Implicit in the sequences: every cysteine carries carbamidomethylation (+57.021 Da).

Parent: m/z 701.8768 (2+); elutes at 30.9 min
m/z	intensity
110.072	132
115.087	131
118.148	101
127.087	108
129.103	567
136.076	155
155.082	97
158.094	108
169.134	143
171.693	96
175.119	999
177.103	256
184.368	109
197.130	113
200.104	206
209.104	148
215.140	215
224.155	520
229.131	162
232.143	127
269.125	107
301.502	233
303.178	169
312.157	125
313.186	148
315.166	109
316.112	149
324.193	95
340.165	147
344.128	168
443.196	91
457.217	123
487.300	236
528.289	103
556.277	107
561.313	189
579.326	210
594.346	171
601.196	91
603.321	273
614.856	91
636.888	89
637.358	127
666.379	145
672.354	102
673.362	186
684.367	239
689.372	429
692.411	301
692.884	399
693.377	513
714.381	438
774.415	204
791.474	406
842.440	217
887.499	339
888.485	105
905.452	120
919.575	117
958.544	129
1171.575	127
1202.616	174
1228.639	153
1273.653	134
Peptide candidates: {"EIVRTDQPFAAR": "90%"}
Monoisotopic mass: 1401.7365 Da | Intensity explained: 26% | Cleavages seen: 5 of 11 | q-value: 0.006 | Order not fixed by the main ion series: I2-R4, T5-D6, P8-A11
Peak assignments: 158.094 y1-NH3; 175.119 y1; 215.140 a2; 229.131 y2-NH3; 324.193 b3-H2O; 561.313 y5; 637.358 y11++; 672.354 y6-NH3; 689.372 y6; 714.381 b6; 842.440 b7; 905.452 y8; 1228.639 b11

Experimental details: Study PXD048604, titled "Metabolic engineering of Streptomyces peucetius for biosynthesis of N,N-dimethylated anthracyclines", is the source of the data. Sample species: Streptomyces peucetius subsp. caesius. Proteolytic enzyme: trypsin. Spectra from Q Exactive HF, fragmentation method HCD.